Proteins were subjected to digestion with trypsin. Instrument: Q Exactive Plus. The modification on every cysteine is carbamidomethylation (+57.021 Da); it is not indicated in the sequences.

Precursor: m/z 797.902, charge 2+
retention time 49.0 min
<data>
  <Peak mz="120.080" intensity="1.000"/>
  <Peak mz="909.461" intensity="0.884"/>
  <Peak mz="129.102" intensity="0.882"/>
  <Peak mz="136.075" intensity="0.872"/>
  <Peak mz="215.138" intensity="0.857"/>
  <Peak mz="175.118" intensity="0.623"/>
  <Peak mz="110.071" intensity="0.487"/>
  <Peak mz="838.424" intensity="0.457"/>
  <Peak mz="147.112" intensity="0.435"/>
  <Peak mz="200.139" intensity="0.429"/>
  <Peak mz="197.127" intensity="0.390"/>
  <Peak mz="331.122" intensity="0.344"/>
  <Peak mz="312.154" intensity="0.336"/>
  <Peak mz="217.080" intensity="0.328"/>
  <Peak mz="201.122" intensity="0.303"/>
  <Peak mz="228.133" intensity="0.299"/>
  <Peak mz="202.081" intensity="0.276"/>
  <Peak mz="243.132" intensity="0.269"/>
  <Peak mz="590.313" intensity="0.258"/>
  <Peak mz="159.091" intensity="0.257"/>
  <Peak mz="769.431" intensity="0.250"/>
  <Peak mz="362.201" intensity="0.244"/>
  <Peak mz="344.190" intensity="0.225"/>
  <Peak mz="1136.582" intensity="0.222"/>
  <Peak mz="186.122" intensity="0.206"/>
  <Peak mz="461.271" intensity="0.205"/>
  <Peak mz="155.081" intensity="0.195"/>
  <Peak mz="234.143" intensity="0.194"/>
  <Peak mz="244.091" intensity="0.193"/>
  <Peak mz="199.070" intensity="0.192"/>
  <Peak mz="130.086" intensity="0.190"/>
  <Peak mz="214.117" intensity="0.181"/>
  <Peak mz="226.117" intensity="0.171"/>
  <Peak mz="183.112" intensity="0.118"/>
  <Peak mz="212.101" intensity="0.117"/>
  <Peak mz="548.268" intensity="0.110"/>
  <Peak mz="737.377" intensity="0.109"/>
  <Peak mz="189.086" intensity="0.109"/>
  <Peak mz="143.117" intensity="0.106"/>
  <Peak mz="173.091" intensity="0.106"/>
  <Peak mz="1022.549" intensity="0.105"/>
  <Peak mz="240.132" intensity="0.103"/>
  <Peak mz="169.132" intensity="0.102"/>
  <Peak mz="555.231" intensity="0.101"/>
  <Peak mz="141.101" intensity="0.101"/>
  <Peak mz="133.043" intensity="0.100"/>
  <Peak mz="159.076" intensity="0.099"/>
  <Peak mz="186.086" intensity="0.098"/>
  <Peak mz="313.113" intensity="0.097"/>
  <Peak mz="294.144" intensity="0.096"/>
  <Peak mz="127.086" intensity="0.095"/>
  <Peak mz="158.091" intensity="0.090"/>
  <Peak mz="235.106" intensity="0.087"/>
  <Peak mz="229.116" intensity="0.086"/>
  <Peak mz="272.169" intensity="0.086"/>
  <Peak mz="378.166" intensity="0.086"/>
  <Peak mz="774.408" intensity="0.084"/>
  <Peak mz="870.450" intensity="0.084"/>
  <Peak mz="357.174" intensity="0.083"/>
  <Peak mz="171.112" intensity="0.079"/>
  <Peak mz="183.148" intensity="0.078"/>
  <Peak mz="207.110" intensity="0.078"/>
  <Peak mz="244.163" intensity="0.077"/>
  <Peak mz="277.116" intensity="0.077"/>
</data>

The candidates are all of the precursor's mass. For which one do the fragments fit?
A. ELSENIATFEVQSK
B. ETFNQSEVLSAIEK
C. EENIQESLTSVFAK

Candidate A.

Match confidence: 99%
Marked peaks: 120.080: imm. F, 129.102: y1-H2O, 130.086: y1-NH3, 147.112: y1, 215.138: a2, 234.143: y2, 243.132: b2, 312.154: b3-H2O, 313.113: int. SEN-H2O, 331.122: int. SEN, 344.190: y3-H2O, 357.174: int. ENI, 362.201: y3, 378.166: int. TFE, 461.271: y4, 555.231: b5-H2O, 590.313: y5, 737.377: y6, 838.424: y7, 909.461: y8, 1022.549: y9, 1136.582: y10